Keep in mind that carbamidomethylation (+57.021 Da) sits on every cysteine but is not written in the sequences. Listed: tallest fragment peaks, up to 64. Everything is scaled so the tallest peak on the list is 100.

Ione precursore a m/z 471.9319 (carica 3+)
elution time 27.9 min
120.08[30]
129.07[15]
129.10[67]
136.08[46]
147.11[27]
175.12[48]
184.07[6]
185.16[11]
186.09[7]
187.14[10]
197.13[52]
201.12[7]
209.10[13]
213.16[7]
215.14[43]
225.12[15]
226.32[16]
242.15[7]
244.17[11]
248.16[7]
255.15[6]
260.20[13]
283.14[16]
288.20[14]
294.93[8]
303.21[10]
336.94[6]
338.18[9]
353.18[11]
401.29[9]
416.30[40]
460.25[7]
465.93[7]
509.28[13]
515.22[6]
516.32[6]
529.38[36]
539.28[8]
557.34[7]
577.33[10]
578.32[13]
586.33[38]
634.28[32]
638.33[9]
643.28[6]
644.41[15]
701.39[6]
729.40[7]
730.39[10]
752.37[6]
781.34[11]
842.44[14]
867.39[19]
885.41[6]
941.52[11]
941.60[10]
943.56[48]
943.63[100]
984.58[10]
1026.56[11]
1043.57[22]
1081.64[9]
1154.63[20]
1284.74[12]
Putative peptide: ELQRENDLLRK - almost certain
Mods: none
Molecular formula: C59H104N20O20
Calculated monoisotopic mass: 1412.7736 Da
Precursor mass error: +0.2 ppm
Cleavages seen: 7 of 10
Neutral mass: 1412.774 Da
Order not fixed by the main ion series: Q3-N6
Explained peaks: y1-18 at 129.10, y1 at 147.11, a2 at 215.14, b2-18 at 225.12, b4-18(2+) at 255.15, y2 at 303.21, b3-18 at 353.18, y3 at 416.30, precursor-18(3+) at 465.93, b4-18 at 509.28, internal REND at 515.22, y4 at 529.38, y9-18(2+) at 577.33, y9(2+) at 586.33, b5-18 at 638.33, y5 at 644.41, b6-18 at 752.37, b7-18 at 867.39, b7 at 885.41, y8-17 at 1026.56, y9-17 at 1154.63, y10 at 1284.74

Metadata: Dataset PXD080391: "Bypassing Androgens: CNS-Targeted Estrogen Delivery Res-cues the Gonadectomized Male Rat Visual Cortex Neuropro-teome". Material from Rattus norvegicus was analysed. Recorded for this sample: strain: Brown Norway; material: visual cortex; treatment: orchiectomy. Protein cleavage by trypsin. MS used: Orbitrap Exploris 480.